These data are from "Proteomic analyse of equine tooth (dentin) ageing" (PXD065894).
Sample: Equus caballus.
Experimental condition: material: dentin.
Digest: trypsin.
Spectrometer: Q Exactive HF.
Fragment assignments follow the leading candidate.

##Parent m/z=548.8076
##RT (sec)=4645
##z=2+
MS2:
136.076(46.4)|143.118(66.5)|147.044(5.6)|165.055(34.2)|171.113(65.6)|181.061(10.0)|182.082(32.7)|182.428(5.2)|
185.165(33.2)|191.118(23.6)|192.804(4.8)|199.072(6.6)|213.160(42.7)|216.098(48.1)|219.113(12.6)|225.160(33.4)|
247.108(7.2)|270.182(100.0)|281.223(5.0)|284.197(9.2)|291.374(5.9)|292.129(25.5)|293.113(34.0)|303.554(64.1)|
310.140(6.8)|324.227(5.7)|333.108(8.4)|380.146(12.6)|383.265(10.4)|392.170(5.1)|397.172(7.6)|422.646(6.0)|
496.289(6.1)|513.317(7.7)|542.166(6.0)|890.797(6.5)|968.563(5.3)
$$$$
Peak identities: 136.076 [imm. Y] | 143.118 [a2] | 171.113 [b2] | 182.082 [y1] | 185.165 [int LV-CO] | 191.118 [int AF-CO] | 213.160 [int LV] | 216.098 [int SQ] | 219.113 [int AF] | 270.182 [b3] | 284.197 [int LVA] | 292.129 [y2-H2O] | 293.113 [y2-NH3] | 310.140 [y2] | 380.146 [y3-NH3] | 383.265 [b4] | 397.172 [y3]
ID: GLVLVAFSQY
Probability correct: 99%
Formula: C53H81N11O14; Calculated mass: 1095.5964 Da; Error: +3.8 ppm; Residues the ladder does not order: G1-L2, V5-F7